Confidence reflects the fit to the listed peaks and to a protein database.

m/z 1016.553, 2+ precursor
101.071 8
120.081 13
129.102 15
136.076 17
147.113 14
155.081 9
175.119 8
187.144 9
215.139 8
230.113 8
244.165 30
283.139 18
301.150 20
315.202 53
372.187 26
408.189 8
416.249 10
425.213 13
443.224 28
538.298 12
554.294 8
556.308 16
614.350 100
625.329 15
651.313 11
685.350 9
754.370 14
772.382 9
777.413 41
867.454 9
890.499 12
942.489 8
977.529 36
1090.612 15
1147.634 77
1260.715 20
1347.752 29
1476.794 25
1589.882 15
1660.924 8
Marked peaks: none
Interpretation: unidentified
Measured neutral mass: 2031.091 Da

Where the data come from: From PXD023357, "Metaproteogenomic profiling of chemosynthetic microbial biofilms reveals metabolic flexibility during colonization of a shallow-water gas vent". Sample details: organism: microbial mat metagenome (Epsilon- and Gammaproteobacteria); material: filamentous microbial biofilm; setting: shallow-water marine gas vent, about 3 m depth; extract: total protein, Laemmli buffer and urea, in-gel trypsin digest; method: label-free nanoLC-MS/MS, C18, Q Exactive HF, data-dependent acquisition. Enzyme used for proteolysis: trypsin.